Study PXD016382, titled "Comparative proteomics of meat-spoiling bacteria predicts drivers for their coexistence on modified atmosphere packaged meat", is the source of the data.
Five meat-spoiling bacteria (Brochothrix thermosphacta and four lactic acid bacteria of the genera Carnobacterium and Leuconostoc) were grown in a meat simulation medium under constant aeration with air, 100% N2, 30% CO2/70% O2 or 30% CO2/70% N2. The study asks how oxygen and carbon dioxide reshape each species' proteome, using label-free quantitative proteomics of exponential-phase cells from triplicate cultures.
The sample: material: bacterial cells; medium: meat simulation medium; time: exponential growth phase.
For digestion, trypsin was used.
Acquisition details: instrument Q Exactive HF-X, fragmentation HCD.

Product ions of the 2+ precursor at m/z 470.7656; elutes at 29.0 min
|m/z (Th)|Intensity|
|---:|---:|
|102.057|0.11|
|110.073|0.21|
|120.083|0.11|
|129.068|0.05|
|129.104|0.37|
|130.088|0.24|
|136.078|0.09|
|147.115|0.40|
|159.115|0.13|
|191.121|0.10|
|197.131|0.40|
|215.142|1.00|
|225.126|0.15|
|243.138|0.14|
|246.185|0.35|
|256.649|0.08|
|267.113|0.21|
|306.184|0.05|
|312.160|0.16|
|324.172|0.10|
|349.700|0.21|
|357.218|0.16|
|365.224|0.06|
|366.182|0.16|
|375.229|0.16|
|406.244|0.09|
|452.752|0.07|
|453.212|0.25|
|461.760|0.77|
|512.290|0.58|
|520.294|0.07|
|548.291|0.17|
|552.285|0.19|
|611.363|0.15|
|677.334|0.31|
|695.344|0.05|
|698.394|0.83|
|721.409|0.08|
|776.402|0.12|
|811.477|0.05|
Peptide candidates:
#1 ELSVHEVK (99%)
Calculated monoisotopic mass: 939.5025 Da; Share of listed intensity explained: 82%; Protein match: Pseudouridine synthase (rluB, A0A1D2LJ05); Position in protein: 224-231; Species: Brochothrix thermosphacta; Precursor neutral mass: 939.517 Da; Order not fixed by the main ion series: none
Assigned peaks:
- 215.142: a(2)
- 698.394: y(6)
- 461.760: precursor-H2O^2
- 512.290: y(4)
- 147.115: y(1)
- 129.104: y(1)-H2O
- 246.185: y(2)
- 677.334: b(6)-H2O
- 130.088: y(1)-NH3
- 349.700: y(6)^2
- 110.073: Imm-H
- 267.113: int HE
- 548.291: b(5)-H2O
- 312.160: b(3)-H2O
- 366.182: int VHE
- 357.218: y(3)-H2O
- 375.229: y(3)
- 611.363: y(5)
- 225.126: b(2)-H2O
- 243.138: b(2)
- 776.402: b(7)-H2O
- 102.057: a(1)
- 324.172: int SVH
- 406.244: y(7)^2
- 256.649: y(4)^2
- 811.477: y(7)
- 306.184: y(5)^2
- 695.344: b(6)